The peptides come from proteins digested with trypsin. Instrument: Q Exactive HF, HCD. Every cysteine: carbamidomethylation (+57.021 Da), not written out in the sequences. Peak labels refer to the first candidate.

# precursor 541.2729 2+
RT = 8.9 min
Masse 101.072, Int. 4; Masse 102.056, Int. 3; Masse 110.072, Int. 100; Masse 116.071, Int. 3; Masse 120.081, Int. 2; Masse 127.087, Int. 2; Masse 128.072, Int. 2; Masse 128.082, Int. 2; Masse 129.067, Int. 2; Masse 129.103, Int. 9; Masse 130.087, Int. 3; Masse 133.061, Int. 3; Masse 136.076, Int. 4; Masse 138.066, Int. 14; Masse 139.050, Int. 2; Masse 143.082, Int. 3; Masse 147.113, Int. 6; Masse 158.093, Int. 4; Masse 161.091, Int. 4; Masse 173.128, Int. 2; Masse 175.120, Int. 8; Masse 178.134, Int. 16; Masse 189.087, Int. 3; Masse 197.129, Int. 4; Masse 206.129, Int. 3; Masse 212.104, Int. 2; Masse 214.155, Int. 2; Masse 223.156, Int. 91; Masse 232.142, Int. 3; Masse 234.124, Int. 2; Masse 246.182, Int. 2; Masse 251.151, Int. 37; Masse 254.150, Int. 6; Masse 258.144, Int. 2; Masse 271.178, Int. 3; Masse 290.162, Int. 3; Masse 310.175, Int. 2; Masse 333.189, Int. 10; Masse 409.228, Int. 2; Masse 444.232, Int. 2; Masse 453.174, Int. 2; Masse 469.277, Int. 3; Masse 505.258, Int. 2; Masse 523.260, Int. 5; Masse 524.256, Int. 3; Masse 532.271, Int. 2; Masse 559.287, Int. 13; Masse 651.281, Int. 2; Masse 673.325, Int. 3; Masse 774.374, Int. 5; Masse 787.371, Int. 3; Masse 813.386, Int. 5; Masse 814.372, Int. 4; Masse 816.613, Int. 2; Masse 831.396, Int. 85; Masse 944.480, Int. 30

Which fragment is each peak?
  175.120 y1
  232.142 y2
  333.189 y3
  559.287 y5
  673.325 y6
  774.374 y7
  831.396 y8
  944.480 y9
  251.151 b2
  409.228 b4
  523.260 b5
  158.093 y1-NH3
  813.386 y8-H2O
  814.372 y8-NH3
  290.162 b3-H2O
  505.258 b5-H2O
  223.156 a2
  532.271 precursor-H2O^2
  212.104 internal-NP
  102.056 E immonium
  110.072 H immonium

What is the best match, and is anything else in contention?
HIGTNPETGR
Confidence: confident, 99%

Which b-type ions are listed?
b2, b4 and b5.

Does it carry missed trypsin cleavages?
Zero.

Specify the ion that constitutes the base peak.
Peak at m/z 110.072, assigned H immonium: the immonium ion of histidine.